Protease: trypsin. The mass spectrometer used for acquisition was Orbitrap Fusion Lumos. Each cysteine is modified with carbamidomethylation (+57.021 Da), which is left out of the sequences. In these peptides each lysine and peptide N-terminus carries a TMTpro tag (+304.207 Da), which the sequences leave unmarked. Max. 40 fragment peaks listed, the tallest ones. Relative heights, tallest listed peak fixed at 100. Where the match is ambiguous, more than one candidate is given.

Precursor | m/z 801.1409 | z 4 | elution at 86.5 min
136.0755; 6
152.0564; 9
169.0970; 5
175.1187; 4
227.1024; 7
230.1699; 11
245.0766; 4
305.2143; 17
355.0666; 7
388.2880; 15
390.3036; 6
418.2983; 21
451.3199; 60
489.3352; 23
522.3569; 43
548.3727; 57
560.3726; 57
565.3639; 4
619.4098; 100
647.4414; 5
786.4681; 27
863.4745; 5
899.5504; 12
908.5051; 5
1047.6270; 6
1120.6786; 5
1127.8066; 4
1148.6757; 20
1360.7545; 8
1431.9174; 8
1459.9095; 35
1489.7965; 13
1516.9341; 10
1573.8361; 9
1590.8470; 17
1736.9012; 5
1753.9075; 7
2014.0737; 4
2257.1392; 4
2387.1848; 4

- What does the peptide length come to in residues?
  20 residues.

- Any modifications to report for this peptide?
  Reportable modification: yes; phosphorylation on S11 and phosphorylation on S13.

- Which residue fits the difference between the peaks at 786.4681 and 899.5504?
  The distance between the peaks is 113.0823, which fits the residue mass of leucine or isoleucine (L/I), 113.0841.

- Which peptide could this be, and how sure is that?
  IAAPELQKGDS[Phospho]DS[Phospho]EEDEPAK (0.99)

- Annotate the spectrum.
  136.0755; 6 ?
152.0564; 9 ?
169.0970; 5 int. AP
175.1187; 4 ?
227.1024; 7 int. PE
230.1699; 11 ?
245.0766; 4 int. ED
305.2143; 17 whole tag
355.0666; 7 ?
388.2880; 15 ?
390.3036; 6 a1
418.2983; 21 b1
451.3199; 60 y1
489.3352; 23 b2
522.3569; 43 y2
548.3727; 57 ?
560.3726; 57 b3
565.3639; 4 ?
619.4098; 100 y3
647.4414; 5 ?
786.4681; 27 b5
863.4745; 5 y5
899.5504; 12 b6
908.5051; 5 b12-H3PO4++
1047.6270; 6 ?
1120.6786; 5 ?
1127.8066; 4 ?
1148.6757; 20 ?
1360.7545; 8 ?
1431.9174; 8 a8
1459.9095; 35 b8
1489.7965; 13 ?
1516.9341; 10 b9
1573.8361; 9 ?
1590.8470; 17 ?
1736.9012; 5 ?
1753.9075; 7 ?
2014.0737; 4 ?
2257.1392; 4 ?
2387.1848; 4 ?

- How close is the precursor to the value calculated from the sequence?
  A theoretical m/z of 801.1410 puts the error at -0.1 ppm.

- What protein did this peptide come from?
  Papillary Renal Cell carcinoma (Translocation-associated) (Prcc, Q9EQC8), residues 147 to 166.

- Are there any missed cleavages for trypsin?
  1, located after K8.